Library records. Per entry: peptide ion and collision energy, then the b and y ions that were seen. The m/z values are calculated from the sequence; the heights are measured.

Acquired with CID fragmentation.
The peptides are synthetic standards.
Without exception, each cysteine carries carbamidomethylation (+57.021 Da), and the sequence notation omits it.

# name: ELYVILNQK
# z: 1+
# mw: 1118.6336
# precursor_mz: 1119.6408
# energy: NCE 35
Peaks
389.214 = 4799 (y3)
406.197 = 2600 (b3)
502.298 = 9999 (y4)
505.266 = 5297 (b4)
615.382 = 7797 (y5)
618.350 = 6298 (b5)
714.451 = 3899 (y6)
731.434 = 3899 (b6)
845.477 = 1400 (b7)
877.514 = 4299 (y7)
973.535 = 3501 (b8)
990.598 = 1400 (y8)
$$$$

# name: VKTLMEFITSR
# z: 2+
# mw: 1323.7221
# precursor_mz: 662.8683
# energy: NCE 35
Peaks
228.171 = 1600 (b2)
262.151 = 500 (y2)
312.179 = 100 (y5++)
329.218 = 600 (b3)
351.696 = 100 (b6++)
363.199 = 1200 (y3)
376.701 = 100 (y6++)
425.231 = 300 (b7++)
442.302 = 900 (b4)
476.283 = 900 (y4)
481.773 = 200 (b8++)
498.763 = 400 (y8++)
532.296 = 700 (b9++)
549.287 = 1700 (y9++)
573.343 = 1100 (b5)
575.812 = 700 (b10++)
613.334 = 3501 (y10++)
623.351 = 2500 (y5)
702.385 = 1100 (b6)
752.394 = 3100 (y6)
849.454 = 600 (b7)
883.434 = 3501 (y7)
962.538 = 1200 (b8)
996.518 = 3501 (y8)
1063.586 = 800 (b9)
1097.566 = 9999 (y9)
1150.618 = 800 (b10)
$$$$

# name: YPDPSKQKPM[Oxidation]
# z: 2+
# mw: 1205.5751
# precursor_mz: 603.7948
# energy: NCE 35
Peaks
261.123 = 500 (b2)
263.106 = 2900 (y2)
324.181 = 200 (y5++)
367.697 = 400 (y6++)
376.150 = 5097 (b3)
391.201 = 700 (y3)
416.223 = 9999 (y7++)
472.745 = 200 (b8++)
473.737 = 3999 (y8++)
519.260 = 1100 (y4)
521.272 = 1400 (b9++)
522.263 = 4899 (y9++)
560.235 = 400 (b5)
647.354 = 600 (y5)
688.330 = 800 (b6)
734.387 = 700 (y6)
816.389 = 300 (b7)
831.439 = 7699 (y7)
944.484 = 3300 (b8)
946.466 = 1600 (y8)
1041.536 = 200 (b9)
$$$$

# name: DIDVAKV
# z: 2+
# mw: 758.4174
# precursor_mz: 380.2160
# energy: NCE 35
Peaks
118.086 = 700 (y1)
208.647 = 200 (y4++)
229.118 = 3501 (b2)
246.181 = 300 (y2)
317.218 = 1000 (y3)
321.676 = 900 (b6++)
322.703 = 300 (y6++)
344.145 = 900 (b3)
416.287 = 800 (y4)
443.214 = 800 (b4)
514.251 = 700 (b5)
531.314 = 9999 (y5)
642.346 = 2199 (b6)
$$$$

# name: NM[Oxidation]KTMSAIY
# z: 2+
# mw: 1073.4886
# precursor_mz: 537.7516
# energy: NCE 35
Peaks
182.081 = 1500 (y1)
262.086 = 600 (b2)
295.165 = 1100 (y2)
366.202 = 100 (y3)
390.673 = 2500 (b7++)
447.215 = 9999 (b8++)
453.234 = 200 (y4)
480.730 = 200 (y8++)
491.228 = 300 (b4)
622.269 = 600 (b5)
685.323 = 200 (y6)
709.301 = 400 (b6)
780.338 = 4099 (b7)
813.417 = 1300 (y7)
893.422 = 3300 (b8)
$$$$

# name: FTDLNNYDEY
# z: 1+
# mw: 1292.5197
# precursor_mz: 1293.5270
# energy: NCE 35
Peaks
364.150 = 200 (b3)
426.151 = 200 (y3)
477.234 = 700 (b4)
589.214 = 500 (y4)
591.277 = 1500 (b5)
703.257 = 1500 (y5)
705.320 = 1999 (b6)
817.300 = 2600 (y6)
868.384 = 4599 (b7)
930.384 = 1899 (y7)
983.411 = 6000 (b8)
1045.411 = 1000 (y8)
1112.453 = 9999 (b9)
1146.459 = 200 (y9)
$$$$

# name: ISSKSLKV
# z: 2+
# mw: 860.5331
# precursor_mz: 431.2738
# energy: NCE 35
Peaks
201.123 = 4199 (b2)
246.181 = 1300 (y2)
252.145 = 100 (b5++)
288.155 = 100 (b3)
331.216 = 2700 (y6++)
359.265 = 500 (y3)
372.734 = 6601 (b7++)
374.732 = 8500 (y7++)
416.250 = 700 (b4)
446.297 = 2199 (y4)
503.282 = 900 (b5)
574.392 = 1200 (y5)
616.366 = 3200 (b6)
661.424 = 9999 (y6)
744.461 = 2500 (b7)
748.456 = 7797 (y7)
$$$$

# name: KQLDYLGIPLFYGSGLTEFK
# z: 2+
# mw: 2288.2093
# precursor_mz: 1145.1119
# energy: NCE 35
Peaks
485.272 = 400 (b4)
524.271 = 200 (y4)
574.785 = 200 (y10++)
631.327 = 100 (y11++)
648.335 = 300 (b5)
679.853 = 200 (y12++)
694.377 = 400 (y6)
726.400 = 200 (b12++)
754.911 = 200 (b13++)
761.419 = 800 (b6)
781.409 = 400 (y7)
798.427 = 100 (b14++)
818.441 = 600 (b7)
821.448 = 300 (y15++)
838.430 = 800 (y8)
883.480 = 200 (b16++)
902.980 = 200 (y16++)
931.525 = 5097 (b8)
934.004 = 400 (b17++)
960.493 = 300 (y17++)
998.525 = 3501 (b18++)
1001.494 = 900 (y9)
1017.035 = 300 (y18++)
1028.578 = 300 (b9)
1072.059 = 1999 (b19++)
1081.064 = 700 (y19++)
1261.646 = 400 (y11)
1288.730 = 500 (b11)
1358.699 = 9999 (y12)
1451.793 = 600 (b12)
1471.783 = 600 (y13)
1528.805 = 1999 (y14)
1595.847 = 200 (b14)
1641.889 = 700 (y15)
1765.952 = 200 (b16)
1804.952 = 700 (y16)
1867.000 = 100 (b17)
1919.979 = 100 (y17)
1996.043 = 200 (b18)
$$$$

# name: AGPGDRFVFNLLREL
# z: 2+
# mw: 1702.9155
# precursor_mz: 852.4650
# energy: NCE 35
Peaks
417.246 = 540 (y3)
530.330 = 540 (y4)
531.262 = 405 (b10++)
554.268 = 540 (b6)
575.835 = 135 (y9++)
587.804 = 676 (b11++)
643.414 = 405 (y5)
644.346 = 270 (b12++)
653.885 = 9999 (y10++)
701.337 = 676 (b7)
711.399 = 405 (y11++)
722.396 = 4055 (b13++)
739.909 = 1216 (y12++)
757.457 = 1081 (y6)
786.918 = 3918 (b14++)
788.436 = 1216 (y13++)
800.405 = 1216 (b8)
816.946 = 270 (y14++)
904.525 = 1756 (y7)
947.473 = 676 (b9)
1003.594 = 1081 (y8)
1061.516 = 946 (b10)
1150.662 = 2027 (y9)
1174.600 = 946 (b11)
1287.684 = 1081 (b12)
1443.786 = 135 (b13)
$$$$

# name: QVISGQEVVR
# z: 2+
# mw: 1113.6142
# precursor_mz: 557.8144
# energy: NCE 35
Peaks
175.119 = 1400 (y1)
228.134 = 1600 (b2)
274.187 = 2400 (y2)
315.682 = 100 (y5++)
341.218 = 1200 (b3)
373.256 = 1600 (y3)
387.709 = 1200 (y7++)
428.250 = 600 (b4)
444.251 = 6098 (y8++)
485.272 = 400 (b5)
493.785 = 200 (y9++)
502.298 = 3000 (y4)
613.330 = 200 (b6)
630.357 = 1200 (y5)
687.378 = 5000 (y6)
742.373 = 200 (b7)
774.410 = 9999 (y7)
841.441 = 200 (b8)
887.495 = 5600 (y8)
940.510 = 700 (b9)
986.563 = 200 (y9)
$$$$

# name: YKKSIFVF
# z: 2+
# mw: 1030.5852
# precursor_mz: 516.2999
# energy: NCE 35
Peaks
166.086 = 1600 (y1)
265.155 = 1100 (y2)
292.166 = 1300 (b2)
310.692 = 200 (b5++)
370.721 = 300 (y6++)
384.226 = 300 (b6++)
412.223 = 700 (y3)
420.261 = 6098 (b3)
433.760 = 9999 (b7++)
434.768 = 5898 (y7++)
507.293 = 3501 (b4)
620.377 = 1800 (b5)
740.434 = 2800 (y6)
767.445 = 2099 (b6)
866.513 = 2900 (b7)
868.529 = 600 (y7)
$$$$

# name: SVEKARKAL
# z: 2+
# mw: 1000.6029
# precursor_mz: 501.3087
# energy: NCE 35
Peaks
187.108 = 2759 (b2)
203.139 = 690 (y2)
222.626 = 345 (b4++)
244.171 = 690 (y4++)
258.145 = 345 (b5++)
316.150 = 1034 (b3)
331.234 = 1034 (y3)
336.195 = 345 (b6++)
343.737 = 3794 (y6++)
400.243 = 7587 (b7++)
408.259 = 9311 (y7++)
435.761 = 9999 (b8++)
457.793 = 2413 (y8++)
487.335 = 2413 (y4)
515.282 = 690 (b5)
558.372 = 8964 (y5)
671.383 = 1379 (b6)
686.467 = 6205 (y6)
799.478 = 1034 (b7)
815.510 = 7240 (y7)
$$$$

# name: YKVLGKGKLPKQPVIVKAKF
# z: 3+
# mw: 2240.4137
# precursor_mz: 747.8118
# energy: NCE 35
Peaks
247.160 = 308 (y4++)
281.173 = 154 (b5++)
292.166 = 1077 (b2)
294.181 = 616 (y2)
365.218 = 462 (y3)
373.732 = 616 (b7++)
391.234 = 1385 (b3)
437.779 = 308 (b8++)
451.297 = 1077 (y8++)
493.313 = 1077 (y4)
494.321 = 462 (b9++)
504.318 = 1385 (b4)
515.326 = 154 (y9++)
542.847 = 462 (b10++)
561.340 = 923 (b5)
579.374 = 462 (y10++)
592.382 = 2154 (y5)
606.895 = 4770 (b11++)
627.900 = 2308 (y11++)
670.924 = 9999 (b12++)
684.442 = 2308 (y12++)
689.434 = 5845 (b6)
705.466 = 1231 (y6)
719.451 = 1846 (b13++)
768.985 = 769 (b14++)
777.000 = 3384 (y14++)
804.534 = 462 (y7)
825.527 = 1538 (b15++)
841.048 = 1385 (y15++)
869.559 = 5540 (y16++)
874.551 = 923 (b8)
875.061 = 3384 (b16++)
901.587 = 9691 (y8)
926.101 = 6307 (y17++)
939.109 = 3692 (b17++)
974.627 = 4770 (b18++)
975.635 = 8617 (y18++)
987.635 = 2154 (b9)
1029.646 = 923 (y9)
1038.675 = 616 (b19++)
1039.682 = 462 (y19++)
1212.783 = 1077 (b11)
1254.793 = 923 (y11)
1340.841 = 616 (b12)
$$$$

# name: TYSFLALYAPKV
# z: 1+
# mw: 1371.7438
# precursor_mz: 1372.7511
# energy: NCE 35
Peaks
414.271 = 1351 (y4)
499.219 = 540 (b4)
577.334 = 8647 (y5)
612.303 = 1081 (b5)
683.340 = 4055 (b6)
690.419 = 5405 (y6)
761.456 = 7568 (y7)
796.424 = 7026 (b7)
874.540 = 2433 (y8)
959.487 = 5947 (b8)
1021.608 = 2702 (y9)
1030.524 = 9999 (b9)
1108.640 = 5673 (y10)
1127.577 = 810 (b10)
1255.672 = 2433 (b11)
1271.703 = 540 (y11)
$$$$